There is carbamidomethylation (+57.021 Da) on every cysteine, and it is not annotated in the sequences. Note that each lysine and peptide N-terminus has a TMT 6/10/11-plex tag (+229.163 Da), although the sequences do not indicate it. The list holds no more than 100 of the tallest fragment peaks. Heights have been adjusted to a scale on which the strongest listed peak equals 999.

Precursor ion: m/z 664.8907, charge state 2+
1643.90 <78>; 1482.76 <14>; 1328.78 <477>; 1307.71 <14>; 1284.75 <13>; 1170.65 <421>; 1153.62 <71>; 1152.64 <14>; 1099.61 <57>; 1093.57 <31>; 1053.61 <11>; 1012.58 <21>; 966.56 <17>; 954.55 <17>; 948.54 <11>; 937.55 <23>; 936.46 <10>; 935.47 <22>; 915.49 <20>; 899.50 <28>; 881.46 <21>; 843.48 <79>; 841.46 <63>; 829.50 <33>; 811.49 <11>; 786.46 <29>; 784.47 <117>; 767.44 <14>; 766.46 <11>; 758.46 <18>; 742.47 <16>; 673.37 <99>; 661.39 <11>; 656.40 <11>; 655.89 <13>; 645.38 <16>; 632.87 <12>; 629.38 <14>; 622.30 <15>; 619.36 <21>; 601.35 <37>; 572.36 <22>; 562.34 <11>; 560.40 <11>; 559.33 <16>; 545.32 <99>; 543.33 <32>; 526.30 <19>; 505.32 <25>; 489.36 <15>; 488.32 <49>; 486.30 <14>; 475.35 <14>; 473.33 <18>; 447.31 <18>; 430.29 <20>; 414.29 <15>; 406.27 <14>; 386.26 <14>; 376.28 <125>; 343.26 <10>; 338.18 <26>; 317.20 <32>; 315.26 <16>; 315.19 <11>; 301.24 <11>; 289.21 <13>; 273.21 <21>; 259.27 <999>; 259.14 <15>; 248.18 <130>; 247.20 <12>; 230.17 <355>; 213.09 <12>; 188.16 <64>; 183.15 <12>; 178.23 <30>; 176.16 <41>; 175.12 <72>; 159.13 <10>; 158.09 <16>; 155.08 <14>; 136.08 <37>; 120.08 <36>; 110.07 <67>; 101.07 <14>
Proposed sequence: SLDQIGPITR, very high
PTMs: only the fixed ones
Calculated mass: 1327.7663 Da
Error: +0.4 ppm
Matched intensity: 35%
Cleavages seen: 7 of 9
Protein match: Glutamyl-tRNA(Gln) amidotransferase subunit A (gatA, O06491)
Residues: 209-218
Order not shown by the fragments: P7-T9
Explained peaks:
immonium Q	101.07
y1-17	158.09
y1	175.12
tag ion	230.17
y2-17	259.14
a1	289.21
b1	317.20
b2	430.29
y4	486.30
y5-17	526.30
y5	543.33
b3	545.32
a4	645.38
prec-18(2+)	655.89
b4	673.37
a5	758.46
y7-18	766.46
y7-17	767.44
y7	784.47
b5	786.46
b6	843.48
y8	899.50
y9	1012.58
prec	1328.78

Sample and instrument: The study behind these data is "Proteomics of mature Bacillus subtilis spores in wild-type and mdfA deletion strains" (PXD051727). The sample was obtained from Bacillus subtilis PY79. Conditions of this sample: strain: PY79; material: mature spores; extract: high pH reversed-phase peptide fraction; fraction: 4. Protein cleavage by trypsin. Tandem mass spectra were obtained on Orbitrap Fusion.